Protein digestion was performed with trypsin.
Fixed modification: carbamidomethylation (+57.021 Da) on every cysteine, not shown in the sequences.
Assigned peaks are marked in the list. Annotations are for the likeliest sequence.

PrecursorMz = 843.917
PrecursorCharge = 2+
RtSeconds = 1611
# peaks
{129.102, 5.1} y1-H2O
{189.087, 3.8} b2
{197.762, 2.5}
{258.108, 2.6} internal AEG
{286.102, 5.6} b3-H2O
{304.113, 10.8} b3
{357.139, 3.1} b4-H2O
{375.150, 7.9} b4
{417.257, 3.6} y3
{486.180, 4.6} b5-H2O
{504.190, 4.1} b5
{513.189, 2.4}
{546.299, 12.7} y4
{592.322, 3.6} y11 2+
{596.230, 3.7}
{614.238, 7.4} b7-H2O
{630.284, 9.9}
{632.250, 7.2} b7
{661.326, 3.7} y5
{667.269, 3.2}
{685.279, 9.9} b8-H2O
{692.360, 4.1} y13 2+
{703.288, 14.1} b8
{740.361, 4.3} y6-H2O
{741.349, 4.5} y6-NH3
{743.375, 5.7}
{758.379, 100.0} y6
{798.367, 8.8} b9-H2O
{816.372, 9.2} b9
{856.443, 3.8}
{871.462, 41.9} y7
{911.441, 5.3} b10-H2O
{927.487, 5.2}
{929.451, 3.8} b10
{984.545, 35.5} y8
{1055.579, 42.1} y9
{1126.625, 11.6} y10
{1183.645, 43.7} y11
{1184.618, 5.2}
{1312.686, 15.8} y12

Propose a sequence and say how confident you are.
TSDAEGAALLPDENRK
P(correct): 0.99